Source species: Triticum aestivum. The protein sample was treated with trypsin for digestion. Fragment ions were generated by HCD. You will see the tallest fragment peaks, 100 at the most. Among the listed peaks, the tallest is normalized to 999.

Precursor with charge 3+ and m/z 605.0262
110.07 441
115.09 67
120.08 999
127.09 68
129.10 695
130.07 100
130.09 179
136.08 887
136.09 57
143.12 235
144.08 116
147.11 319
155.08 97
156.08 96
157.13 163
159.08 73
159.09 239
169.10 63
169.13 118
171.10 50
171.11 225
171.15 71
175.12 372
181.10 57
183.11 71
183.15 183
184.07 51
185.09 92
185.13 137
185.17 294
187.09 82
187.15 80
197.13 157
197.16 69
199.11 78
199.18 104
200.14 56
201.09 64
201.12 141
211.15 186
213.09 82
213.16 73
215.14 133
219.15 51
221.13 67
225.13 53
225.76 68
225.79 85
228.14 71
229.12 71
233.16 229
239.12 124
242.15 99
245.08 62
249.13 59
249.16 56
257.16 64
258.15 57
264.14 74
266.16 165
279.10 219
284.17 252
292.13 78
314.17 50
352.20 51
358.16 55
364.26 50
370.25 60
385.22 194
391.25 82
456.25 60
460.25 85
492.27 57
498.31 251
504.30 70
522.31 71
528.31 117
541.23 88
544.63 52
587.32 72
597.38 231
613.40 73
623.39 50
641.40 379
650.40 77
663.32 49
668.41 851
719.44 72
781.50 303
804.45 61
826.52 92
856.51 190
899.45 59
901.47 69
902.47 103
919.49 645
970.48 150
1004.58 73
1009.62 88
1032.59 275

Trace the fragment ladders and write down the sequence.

For the precursor at m/z 605.0262 in charge state 3+, the neutral mass is 1812.057 Da.

In the y series, reading runs from the C-terminus and begins at water plus a proton (19.018):
y1 147.11: +128.09 = K
y2 284.17: +137.06 = H
y3 385.22: +101.05 = T
y4 498.31: +113.09 = L/I
y5 597.38: +99.07 = V
y6 668.41: +71.03 = A
y7 781.50: +113.09 = L/I
y9 1009.62: +228.12 = a gap that could be D + L/I, or E + V
Gap between the last y ion and the whole peptide (MH+): 803.44 = a stretch of undetermined residues

The b series is read from the N-terminus and starts from a proton (1.007):
b2 257.16: +256.15 = a gap that could be K + Q
b3 370.25: +113.09 = L/I
b5 528.31: +158.06 = a gap that could be A + S, or G + T
b6 641.40: +113.09 = L/I
b7 804.45: +163.05 = Y
b8 919.49: +115.04 = D
b9 1032.59: +113.10 = L/I

Reading, N- to C-terminus: [gap 256.15]L[gap 158.06]LYDLLAVLTHK (unresolved stretches are given as masses). Read L as L or I.

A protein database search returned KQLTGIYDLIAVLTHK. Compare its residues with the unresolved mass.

The gap of 256.15 is KQ, calculated 256.154.
The gap of 158.06 is TG, calculated 158.069.
The whole peptide comes to 1812.051 Da, against 1812.057 measured.

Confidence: almost certain, 99%
Fragment matches: 147.11 [y1] | 284.17 [y2] | 385.22 [y3] | 498.31 [y4] | 597.38 [y5] | 668.41 [y6] | 781.50 [y7] | 391.25 [y7 2+] | 1009.62 [y9] | 257.16 [b2] | 370.25 [b3] | 528.31 [b5] | 641.40 [b6] | 804.45 [b7] | 919.49 [b8] | 460.25 [b8 2+] | 1032.59 [b9] | 129.10 [y1-H2O] | 130.09 [y1-NH3] | 266.16 [y2-H2O] | 650.40 [y6-H2O] | 623.39 [b6-H2O] | 901.47 [b8-H2O] | 902.47 [b8-NH3] | 1004.58 [a9] | 110.07 [imm(H)] | 136.08 [imm(Y)]